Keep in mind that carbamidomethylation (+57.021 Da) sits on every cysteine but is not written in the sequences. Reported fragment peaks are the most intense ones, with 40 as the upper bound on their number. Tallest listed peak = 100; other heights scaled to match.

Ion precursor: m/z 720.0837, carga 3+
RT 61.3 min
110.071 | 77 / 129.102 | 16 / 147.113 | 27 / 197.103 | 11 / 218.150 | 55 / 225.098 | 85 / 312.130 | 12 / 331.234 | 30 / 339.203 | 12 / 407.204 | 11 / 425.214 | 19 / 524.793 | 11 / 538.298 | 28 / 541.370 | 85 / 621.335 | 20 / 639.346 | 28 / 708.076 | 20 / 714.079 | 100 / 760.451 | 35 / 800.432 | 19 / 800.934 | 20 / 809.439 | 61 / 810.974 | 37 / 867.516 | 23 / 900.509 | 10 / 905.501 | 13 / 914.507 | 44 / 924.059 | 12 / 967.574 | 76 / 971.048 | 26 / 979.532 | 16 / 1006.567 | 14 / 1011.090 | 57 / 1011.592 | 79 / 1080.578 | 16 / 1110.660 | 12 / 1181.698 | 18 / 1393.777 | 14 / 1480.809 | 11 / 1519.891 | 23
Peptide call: HSSLITPLQAVAQRDPIIAK
Match confidence: 99%
Elemental formula: C96H164N28O28
Error: +1.1 ppm
Share of listed intensity explained: 93%
Bond coverage: 13 of 19
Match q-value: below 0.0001
From protein: DNA-dependent protein kinase catalytic subunit (PRKDC, P78527)
Protein's organism: Homo sapiens
Residues whose order the peaks leave open: P7-Q9, A12-D15, P16-I17
Labelled peaks: y1 (147.113); y2 (218.150); y3 (331.234); y5 (541.370); y9 (1011.592); y10 (1110.660); y11 (1181.698); y14 (1519.891); y14^2 (760.451); y15^2 (810.974); y16^2 (867.516); y17^2 (924.059); y18^2 (967.574); y19^2 (1011.090); b2 (225.098); b3 (312.130); b4 (425.214); b5 (538.298); b6 (639.346); b10^2 (524.793); b15^2 (809.439); b17^2 (914.507); b18^2 (971.048); b19^2 (1006.567); y1-H2O (129.102); b4-H2O (407.204); b6-H2O (621.335); b15-H2O^2 (800.432); b17-H2O^2 (905.501); a2 (197.103); prec-H2O^3 (714.079); int(PLQ) (339.203); immonium H (110.071); b15-H2O^2 iso1 (800.934)

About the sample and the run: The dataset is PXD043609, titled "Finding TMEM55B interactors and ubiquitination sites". The material is from Homo sapiens. Conditions of this sample: strain: U2OS; material: cells; genotype: overexpression of TMEM55B-GFP; extract: GFP immunoprecipitation, gel bands. Protease: trypsin. MS/MS on Orbitrap Fusion Lumos, fragmentation by HCD.